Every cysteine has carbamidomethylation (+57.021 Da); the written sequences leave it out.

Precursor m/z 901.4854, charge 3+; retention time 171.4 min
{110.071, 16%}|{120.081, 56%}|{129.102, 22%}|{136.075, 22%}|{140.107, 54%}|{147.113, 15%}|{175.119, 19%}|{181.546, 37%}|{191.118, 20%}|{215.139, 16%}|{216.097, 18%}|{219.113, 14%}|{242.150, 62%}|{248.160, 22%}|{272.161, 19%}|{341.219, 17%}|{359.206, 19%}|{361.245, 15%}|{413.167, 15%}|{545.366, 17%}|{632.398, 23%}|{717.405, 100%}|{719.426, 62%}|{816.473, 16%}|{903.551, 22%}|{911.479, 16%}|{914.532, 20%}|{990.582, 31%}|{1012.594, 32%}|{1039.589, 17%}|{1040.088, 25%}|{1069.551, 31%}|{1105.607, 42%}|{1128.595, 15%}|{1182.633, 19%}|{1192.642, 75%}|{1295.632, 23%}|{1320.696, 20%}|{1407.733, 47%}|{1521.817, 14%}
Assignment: LQVELDNVTGLLSQSDSK(prop)SSK(prop)LTK [very likely]
PTMs: propionylation on K18 and propionylation on K21
Chemical formula: C116H200N30O43
Calculated monoisotopic mass: 2701.4386 Da
Share of listed intensity explained: 53%
Backbone bonds with an ion: 17 of 23
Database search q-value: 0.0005
Protein match: Myosin-9 (MYH9, P35579)
Protein positions: 1278-1301
Protein's organism: Homo sapiens
Neutral mass: 2701.434 Da
Order not shown by the fragments: L1-Q2, E4-V8, T9-G10
Peak annotations:
y1-H2O	129.102
y1	147.113
int. LT	215.139
int. SQ	216.097
b2	242.150
y2	248.160
int. SK(prop)	272.161
b3	341.219
y3	361.245
y4	545.366
y5	632.398
y6	719.426
y7	903.551
b8	911.479
y8	990.582
b10	1069.551
y9	1105.607
b11	1182.633
y10	1192.642
y11	1320.696
y12	1407.733

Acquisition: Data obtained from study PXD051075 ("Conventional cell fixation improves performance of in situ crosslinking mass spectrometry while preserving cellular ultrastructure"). Organisms in this study: Escherichia coli and Homo sapiens. Conditions of this sample: strain: A549; material: cells; treatment: 4% formaldehyde fixation; dose: 1 mM labeling reagent; time: 30 min labeling; medium: Ham's F-12K with 10% FBS. Proteins were cut into peptides with trypsin. Fragmentation by HCD; spectra measured on Orbitrap Eclipse.